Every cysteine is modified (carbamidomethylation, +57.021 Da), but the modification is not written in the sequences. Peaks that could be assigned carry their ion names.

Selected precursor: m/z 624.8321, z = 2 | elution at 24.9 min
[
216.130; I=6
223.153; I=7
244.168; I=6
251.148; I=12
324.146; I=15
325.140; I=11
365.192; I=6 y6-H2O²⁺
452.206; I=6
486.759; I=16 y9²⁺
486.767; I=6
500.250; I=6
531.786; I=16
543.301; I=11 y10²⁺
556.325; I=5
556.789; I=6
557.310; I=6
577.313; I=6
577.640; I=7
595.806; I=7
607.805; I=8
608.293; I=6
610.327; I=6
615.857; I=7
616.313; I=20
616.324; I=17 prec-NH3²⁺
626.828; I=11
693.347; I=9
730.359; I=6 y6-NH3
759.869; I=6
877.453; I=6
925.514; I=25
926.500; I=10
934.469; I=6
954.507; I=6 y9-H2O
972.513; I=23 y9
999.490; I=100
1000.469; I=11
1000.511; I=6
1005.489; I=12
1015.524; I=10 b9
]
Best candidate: YIGPARDELSK
Confidence: 0.90
Chemical formula: C55H89N15O18
Mass error: -1.1 ppm

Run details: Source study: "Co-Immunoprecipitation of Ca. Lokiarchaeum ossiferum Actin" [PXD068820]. Species sampled: Candidatus Lokiarchaeum ossiferum. Sample conditions: material: formaldehyde-crosslinked cell lysate; treatment: IgG beads (control); extract: immunoprecipitation, on-bead digest. The peptides result from digestion with trypsin. Spectrometer: timsTOF HT.